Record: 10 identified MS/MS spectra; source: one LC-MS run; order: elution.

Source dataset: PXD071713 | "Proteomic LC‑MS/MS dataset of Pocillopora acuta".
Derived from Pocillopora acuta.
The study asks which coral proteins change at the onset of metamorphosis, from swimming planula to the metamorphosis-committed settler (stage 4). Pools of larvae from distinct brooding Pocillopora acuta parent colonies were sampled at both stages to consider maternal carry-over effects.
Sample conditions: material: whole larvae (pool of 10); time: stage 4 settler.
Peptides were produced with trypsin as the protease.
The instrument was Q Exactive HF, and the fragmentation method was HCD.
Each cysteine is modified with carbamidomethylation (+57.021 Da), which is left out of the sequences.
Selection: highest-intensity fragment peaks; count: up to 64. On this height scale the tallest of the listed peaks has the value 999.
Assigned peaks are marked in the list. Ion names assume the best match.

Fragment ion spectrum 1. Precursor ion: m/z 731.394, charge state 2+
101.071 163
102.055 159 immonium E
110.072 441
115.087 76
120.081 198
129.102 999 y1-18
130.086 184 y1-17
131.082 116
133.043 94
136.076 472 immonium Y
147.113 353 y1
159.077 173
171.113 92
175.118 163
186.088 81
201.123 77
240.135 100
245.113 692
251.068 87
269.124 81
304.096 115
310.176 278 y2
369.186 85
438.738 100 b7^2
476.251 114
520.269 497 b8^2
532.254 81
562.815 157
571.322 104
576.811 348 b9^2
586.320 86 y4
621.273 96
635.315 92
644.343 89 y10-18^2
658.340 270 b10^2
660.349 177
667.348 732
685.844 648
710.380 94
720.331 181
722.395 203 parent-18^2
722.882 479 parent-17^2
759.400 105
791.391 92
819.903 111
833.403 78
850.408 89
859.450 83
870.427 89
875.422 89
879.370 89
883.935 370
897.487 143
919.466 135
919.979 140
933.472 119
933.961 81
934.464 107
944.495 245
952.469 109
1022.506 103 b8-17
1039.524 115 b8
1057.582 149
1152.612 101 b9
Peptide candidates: {"RRESYAIYIYK": "90%"}
Mods: none
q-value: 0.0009

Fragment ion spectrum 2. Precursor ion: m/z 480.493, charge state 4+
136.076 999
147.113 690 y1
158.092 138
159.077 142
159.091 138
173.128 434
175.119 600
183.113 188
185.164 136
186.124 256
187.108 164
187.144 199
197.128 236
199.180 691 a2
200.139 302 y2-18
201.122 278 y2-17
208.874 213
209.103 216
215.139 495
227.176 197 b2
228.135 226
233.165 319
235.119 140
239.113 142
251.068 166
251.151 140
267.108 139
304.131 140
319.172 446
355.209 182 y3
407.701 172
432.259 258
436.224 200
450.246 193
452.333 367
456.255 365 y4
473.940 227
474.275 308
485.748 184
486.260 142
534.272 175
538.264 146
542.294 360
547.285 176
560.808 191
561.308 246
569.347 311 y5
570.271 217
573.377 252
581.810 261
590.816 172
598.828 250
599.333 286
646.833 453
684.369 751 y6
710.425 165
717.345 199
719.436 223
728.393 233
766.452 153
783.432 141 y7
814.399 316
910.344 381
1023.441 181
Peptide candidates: {"ILNVEHDAEDVDLTHAK": "90%"}
Mods: none
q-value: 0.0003

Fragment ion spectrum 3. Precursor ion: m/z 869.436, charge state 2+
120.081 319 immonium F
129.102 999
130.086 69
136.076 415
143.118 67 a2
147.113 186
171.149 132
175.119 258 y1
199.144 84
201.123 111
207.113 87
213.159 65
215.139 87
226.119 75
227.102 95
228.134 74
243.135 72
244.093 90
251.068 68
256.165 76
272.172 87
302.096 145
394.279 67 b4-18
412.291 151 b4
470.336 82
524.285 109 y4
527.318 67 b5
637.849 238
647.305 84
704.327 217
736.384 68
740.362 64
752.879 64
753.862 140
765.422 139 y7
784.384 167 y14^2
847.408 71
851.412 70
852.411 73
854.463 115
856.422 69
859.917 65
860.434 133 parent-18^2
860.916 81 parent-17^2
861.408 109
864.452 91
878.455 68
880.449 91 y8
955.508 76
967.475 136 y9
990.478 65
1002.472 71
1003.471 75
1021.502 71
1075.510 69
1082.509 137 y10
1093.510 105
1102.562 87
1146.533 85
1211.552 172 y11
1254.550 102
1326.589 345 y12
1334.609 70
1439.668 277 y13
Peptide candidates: {"GLKLDEDSDAAVFTTR": "99%"}
Mods: none
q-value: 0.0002

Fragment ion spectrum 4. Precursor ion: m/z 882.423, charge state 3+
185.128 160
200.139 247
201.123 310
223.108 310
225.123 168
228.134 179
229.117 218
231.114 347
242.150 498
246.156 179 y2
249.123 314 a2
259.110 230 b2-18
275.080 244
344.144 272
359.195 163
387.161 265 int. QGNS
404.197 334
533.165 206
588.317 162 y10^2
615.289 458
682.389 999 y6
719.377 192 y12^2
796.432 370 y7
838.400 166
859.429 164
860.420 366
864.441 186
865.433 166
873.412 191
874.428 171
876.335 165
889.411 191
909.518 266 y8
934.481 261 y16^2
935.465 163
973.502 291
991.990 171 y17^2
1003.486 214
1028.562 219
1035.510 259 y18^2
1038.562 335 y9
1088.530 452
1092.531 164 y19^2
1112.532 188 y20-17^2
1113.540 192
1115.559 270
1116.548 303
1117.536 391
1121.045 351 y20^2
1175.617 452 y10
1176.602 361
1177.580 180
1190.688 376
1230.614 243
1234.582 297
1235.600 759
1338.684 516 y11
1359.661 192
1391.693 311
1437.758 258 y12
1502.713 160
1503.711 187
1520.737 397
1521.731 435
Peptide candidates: {"EFQGNSDSETIVYHELNPPIEAR": "99%"}
Mods: none
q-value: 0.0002

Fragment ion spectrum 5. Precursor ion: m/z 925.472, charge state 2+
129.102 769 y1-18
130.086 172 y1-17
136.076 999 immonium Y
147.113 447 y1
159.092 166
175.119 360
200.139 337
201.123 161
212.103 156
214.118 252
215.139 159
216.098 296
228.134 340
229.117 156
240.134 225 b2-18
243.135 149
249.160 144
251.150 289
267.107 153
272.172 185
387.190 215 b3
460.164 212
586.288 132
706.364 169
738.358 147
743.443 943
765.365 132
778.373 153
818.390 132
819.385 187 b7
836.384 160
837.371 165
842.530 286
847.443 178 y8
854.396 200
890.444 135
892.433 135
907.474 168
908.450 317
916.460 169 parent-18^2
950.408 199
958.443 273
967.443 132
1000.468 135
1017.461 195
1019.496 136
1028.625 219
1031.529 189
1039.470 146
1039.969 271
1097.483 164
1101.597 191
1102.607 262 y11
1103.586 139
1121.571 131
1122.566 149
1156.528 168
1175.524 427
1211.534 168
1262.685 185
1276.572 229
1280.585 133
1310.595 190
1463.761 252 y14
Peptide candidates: {"EKEPTYAALMAAGEQLK": "90%"}
Mods: none
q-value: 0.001

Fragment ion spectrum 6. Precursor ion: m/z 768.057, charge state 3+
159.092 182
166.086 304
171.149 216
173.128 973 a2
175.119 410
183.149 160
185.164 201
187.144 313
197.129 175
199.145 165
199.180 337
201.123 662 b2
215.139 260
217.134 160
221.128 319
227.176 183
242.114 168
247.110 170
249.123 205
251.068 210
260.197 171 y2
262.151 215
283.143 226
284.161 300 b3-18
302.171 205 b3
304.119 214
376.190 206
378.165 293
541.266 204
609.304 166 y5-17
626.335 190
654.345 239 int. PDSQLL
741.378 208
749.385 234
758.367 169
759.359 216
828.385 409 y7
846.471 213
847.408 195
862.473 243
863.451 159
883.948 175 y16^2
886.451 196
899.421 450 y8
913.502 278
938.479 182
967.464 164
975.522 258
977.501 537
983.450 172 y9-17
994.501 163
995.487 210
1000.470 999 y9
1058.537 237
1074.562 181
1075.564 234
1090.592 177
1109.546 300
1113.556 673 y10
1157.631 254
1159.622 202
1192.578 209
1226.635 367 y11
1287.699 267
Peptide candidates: {"SLTFSPDSQLLITASDDNHIK": "99%"}
Mods: none
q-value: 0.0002

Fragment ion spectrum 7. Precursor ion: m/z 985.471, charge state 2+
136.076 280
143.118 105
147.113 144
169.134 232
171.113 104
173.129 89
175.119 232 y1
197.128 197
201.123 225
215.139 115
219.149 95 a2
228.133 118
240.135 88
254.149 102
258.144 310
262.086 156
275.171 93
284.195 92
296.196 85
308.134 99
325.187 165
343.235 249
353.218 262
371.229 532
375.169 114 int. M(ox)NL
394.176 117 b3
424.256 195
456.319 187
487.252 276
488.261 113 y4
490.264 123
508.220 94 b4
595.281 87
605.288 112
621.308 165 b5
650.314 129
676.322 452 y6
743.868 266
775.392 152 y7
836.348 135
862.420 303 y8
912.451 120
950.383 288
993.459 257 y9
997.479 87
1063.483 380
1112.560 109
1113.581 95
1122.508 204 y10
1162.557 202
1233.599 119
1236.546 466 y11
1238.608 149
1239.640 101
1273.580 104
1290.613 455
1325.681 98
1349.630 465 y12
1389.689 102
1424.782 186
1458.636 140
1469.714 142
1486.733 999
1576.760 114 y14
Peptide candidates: {"FVM(ox)NLLNEMSVGMQANR": "99%"}
Mods: oxidation on M3
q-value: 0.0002
Another precursor seems to contribute: ISLGLPVGAVINCADNTGAK, 2+, precursor 985.52. Ions: 147.11: y1, 201.12: b2, 275.17: y3, 371.23: b4, 490.26: y5, 605.29: y6, 1063.48: y10, 1162.56: y11, 1233.60: y12, 1290.61: y13, 1389.69: y14, 1486.73: y15

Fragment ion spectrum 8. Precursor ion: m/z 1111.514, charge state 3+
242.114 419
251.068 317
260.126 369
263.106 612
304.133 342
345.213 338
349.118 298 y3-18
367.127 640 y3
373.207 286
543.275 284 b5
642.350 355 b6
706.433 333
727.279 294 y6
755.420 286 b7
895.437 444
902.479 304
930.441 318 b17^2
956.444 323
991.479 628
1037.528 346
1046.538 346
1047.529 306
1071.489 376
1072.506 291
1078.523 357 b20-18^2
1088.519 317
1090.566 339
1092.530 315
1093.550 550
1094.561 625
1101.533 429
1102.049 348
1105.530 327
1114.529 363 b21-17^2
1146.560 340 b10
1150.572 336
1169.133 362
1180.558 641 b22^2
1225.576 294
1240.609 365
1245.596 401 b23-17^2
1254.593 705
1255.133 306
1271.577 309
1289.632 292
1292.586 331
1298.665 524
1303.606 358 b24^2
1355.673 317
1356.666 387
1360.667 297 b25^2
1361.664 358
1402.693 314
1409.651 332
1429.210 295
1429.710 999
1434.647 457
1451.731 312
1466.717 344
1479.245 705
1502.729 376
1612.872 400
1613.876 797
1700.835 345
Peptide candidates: {"AKEVDVLFEDVGEHAGYVNTADFVNM(ox)VM(ox)SN": "90%"}
Mods: oxidation on M26 and oxidation on M28
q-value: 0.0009

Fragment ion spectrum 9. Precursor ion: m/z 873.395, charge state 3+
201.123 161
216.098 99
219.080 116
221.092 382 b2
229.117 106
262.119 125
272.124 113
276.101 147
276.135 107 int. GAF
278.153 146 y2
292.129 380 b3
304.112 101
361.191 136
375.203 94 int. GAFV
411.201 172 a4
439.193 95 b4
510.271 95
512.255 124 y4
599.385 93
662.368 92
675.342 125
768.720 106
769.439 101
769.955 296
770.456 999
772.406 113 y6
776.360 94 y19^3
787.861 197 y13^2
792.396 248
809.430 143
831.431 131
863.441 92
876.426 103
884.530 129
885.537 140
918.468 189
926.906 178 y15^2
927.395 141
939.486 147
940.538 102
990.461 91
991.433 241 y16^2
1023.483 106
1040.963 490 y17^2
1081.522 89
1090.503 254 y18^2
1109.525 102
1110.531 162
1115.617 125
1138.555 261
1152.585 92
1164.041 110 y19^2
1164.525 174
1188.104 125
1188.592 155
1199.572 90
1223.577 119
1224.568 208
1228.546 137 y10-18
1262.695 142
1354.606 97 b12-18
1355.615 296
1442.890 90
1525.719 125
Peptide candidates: {"YGAFVVEYDGDRTEEDFLSFMK": "90%"}
Mods: none
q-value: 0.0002

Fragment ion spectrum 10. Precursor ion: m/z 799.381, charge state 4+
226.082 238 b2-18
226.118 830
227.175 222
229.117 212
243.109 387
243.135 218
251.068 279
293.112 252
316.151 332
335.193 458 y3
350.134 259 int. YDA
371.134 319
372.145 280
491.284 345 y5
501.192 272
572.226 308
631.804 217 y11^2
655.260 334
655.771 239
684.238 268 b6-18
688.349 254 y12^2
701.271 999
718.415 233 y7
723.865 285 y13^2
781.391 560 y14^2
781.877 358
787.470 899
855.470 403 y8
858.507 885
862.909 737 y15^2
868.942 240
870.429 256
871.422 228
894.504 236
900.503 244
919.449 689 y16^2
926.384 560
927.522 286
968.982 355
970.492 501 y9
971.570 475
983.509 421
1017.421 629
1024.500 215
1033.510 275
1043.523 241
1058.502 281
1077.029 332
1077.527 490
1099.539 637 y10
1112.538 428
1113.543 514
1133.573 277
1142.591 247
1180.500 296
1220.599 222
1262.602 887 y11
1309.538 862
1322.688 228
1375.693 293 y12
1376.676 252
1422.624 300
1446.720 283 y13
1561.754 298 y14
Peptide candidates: {"NEEEAEPQLSVMLYDALYEDHNIGVSTK": "90%"}
Mods: none
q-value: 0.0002